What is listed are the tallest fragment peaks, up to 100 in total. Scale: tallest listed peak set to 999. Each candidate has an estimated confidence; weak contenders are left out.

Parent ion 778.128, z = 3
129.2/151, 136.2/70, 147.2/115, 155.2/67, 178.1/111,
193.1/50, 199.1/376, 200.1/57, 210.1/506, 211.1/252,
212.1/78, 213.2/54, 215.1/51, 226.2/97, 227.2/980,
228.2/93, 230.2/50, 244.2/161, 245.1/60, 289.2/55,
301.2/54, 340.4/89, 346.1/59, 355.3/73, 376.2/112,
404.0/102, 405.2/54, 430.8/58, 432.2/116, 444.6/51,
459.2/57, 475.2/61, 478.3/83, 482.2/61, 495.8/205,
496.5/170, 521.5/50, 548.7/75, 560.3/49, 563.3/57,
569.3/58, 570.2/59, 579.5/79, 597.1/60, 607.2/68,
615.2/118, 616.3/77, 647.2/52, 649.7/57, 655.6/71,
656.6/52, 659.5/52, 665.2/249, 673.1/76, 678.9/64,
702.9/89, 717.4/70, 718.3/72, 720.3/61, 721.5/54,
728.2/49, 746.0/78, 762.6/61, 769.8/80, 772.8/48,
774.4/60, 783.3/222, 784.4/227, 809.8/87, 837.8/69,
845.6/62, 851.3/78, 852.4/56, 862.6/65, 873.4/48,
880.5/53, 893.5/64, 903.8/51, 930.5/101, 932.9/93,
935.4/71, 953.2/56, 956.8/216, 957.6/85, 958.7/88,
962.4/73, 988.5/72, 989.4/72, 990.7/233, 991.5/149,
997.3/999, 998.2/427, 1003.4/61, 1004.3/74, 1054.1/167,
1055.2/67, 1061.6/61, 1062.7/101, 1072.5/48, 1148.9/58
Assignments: y1 147.2 | y3 376.2 | y5 560.3 | y8 893.5 | y9 990.7 | y9++ 495.8 | y10 1061.6 | y19++ 997.3 | y19+++ 665.2 | y20+++ 702.9 | b2 227.2 | b3 340.4 | y1-H2O 129.2 | a2 199.1 | Imm-Y 136.2 | y9 13C 991.5
Call: LLIPGNYKLTASAPGYLAITKK
Chance of being right: 0.99
PTMs: none | Chemical formula: C110H182N26O29 | Monoisotopic mass: 2331.3566 Da | Bond coverage: 8 of 21 | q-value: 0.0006 | From protein: Carboxypeptidase E (CPE, P16870) | Residues: 413-434 | Species: Homo sapiens | Neutral mass: 2331.362 Da | Residues the ladder does not order: P4-S12, G15-L17, A18-I19, T20-K21

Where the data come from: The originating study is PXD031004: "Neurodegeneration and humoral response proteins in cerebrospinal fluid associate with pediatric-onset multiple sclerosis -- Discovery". The specimen is from Homo sapiens. Recorded for this sample: material: cerebrospinal fluid; time: first demyelinating attack. Digestion of the proteins employed trypsin. Mass spectrometer used: Orbitrap Fusion. Fragment tolerance: 0.5 m/z.